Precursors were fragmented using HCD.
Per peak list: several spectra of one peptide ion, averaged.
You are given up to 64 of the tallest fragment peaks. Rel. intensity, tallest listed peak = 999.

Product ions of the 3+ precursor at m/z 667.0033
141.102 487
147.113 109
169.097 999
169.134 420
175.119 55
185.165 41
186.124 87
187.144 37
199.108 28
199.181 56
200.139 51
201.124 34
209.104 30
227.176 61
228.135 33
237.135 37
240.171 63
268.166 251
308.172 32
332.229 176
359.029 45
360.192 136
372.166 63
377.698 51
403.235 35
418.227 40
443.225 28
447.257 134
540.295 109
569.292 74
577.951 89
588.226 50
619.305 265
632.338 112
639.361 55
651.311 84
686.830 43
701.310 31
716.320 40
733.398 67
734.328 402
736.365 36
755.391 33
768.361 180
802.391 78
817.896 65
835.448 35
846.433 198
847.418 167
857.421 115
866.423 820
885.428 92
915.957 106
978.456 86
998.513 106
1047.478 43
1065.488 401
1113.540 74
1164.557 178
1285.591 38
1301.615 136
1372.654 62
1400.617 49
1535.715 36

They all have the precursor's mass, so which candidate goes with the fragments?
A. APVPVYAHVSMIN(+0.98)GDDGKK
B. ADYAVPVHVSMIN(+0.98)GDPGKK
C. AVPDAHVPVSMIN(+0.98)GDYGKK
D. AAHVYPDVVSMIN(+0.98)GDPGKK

Answer: A
Counting the matched b and y ions gives 22 for A, 3 for B, 5 for C and 3 for D.

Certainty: confident, 99%
Assignments:
b2	169.097
y16^2	866.423
a2	141.102
y7	734.328
y10	1065.488
y6	619.305
b3	268.166
y14^2	768.361
y11	1164.557
y3	332.229
y8	847.418
int PVY	360.192
y12	1301.615
y4	447.257
y16-H2O^2	857.421
y1	147.113
y17^2	915.957
y16^3	577.951
int GK	186.124
y9	978.456
y12^2	651.311
y15^2	817.896
int YAH	372.166
a3	240.171
y13	1372.654
y10-H2O	1047.478
y13^2	686.830
y7-H2O	716.320
b8^2	418.227
int HV	237.135
y14	1535.715
b8	835.448
int AHV	308.172
int AH	209.104